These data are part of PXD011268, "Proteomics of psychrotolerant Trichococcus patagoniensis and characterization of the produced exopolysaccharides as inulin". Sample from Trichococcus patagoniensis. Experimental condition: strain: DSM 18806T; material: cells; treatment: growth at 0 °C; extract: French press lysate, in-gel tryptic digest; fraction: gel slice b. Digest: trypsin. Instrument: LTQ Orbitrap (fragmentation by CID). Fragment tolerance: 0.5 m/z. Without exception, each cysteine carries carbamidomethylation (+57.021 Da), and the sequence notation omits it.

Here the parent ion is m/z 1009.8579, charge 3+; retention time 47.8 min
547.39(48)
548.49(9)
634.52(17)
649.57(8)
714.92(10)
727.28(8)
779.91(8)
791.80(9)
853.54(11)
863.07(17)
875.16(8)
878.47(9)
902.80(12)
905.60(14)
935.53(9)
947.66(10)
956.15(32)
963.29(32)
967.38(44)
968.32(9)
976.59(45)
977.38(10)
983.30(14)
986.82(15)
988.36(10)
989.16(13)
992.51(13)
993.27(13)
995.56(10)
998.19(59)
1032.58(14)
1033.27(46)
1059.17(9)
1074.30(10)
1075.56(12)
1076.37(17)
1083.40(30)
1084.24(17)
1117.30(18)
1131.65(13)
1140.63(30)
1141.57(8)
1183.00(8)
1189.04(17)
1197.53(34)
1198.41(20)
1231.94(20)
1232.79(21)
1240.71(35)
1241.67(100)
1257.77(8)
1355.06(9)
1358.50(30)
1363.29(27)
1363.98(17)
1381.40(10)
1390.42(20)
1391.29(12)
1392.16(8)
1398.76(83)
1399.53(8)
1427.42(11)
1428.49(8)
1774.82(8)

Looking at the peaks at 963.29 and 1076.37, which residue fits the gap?
The gap equals 113.08 and corresponds to leucine or isoleucine (L/I), which has a residue mass of 113.08.

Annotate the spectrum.
mz,ion
547.39,y5
963.29,y9
1076.37,y10 +L
956.15,y17^2
905.60,y24^3
988.36,b9
1117.30,b10 +E
714.92,b13^2 +PTL
902.80,b16^2 +QM(+15.99)T
976.59,b17^2 +F
1033.27,b18^2 +L
1083.40,b19^2 +T
1140.63,b20^2 +N
1197.53,b21^2 +N
1240.71,b22^2 +S
1363.29,b24^2 +PF
1398.76,b25^2 +A
1427.42,b26^2 +G
727.28,y13-H2O^2
1131.65,b20-H2O^2
1231.94,b22-H2O^2
548.49,y5 iso1

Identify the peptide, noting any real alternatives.
EALPVLHIDEPTLQM(+15.99)TFLTNNSPFAGR
Certainty: 99%
Runners-up: none close